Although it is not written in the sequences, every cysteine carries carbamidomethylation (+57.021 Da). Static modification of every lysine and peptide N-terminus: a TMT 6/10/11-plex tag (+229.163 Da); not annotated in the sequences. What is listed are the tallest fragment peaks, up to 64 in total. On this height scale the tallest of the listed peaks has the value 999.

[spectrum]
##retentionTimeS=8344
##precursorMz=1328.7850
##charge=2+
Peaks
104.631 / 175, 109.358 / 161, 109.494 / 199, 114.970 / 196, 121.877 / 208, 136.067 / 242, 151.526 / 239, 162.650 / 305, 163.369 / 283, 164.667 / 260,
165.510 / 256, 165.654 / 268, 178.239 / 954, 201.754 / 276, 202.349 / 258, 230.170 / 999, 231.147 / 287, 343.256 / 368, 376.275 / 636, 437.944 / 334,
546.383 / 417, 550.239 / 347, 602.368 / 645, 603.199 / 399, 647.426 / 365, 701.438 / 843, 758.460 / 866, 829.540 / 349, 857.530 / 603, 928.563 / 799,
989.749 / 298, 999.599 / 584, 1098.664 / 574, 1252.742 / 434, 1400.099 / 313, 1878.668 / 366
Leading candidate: LTGTVGVAAVTAGPGLTNTVTAVK
Confidence: 90%
Modifications: only the fixed ones
Elemental formula: C112[13C]8H208N28[15N]2O36
Monoisotopic mass: 2655.5577 Da
Error: -0.8 ppm
Matched intensity: 56%
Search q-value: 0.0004
Source protein: 2-hydroxyacyl-CoA lyase 2 (ILVBL, A0ABI7ZVR3)
Location: 128-151
Observed mass: 2655.555 Da
Assignments: y1+ at 376.275 | y3+ at 546.383 | y4+ at 647.426 | b1+ at 343.256 | b4+ at 602.368 | b5+ at 701.438 | b6+ at 758.460 | b7+ at 857.530 | b8+ at 928.563 | b9+ at 999.599 | b10+ at 1098.664 | y6-H2O+ at 829.540 | b12-H2O+ at 1252.742 | cleaved tag at 230.170

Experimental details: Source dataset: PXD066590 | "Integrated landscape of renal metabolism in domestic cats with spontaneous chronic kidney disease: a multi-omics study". Sample origin: Felis catus. Sample details: material: kidney cortex. Digest: trypsin. Data acquired on Orbitrap Fusion Lumos.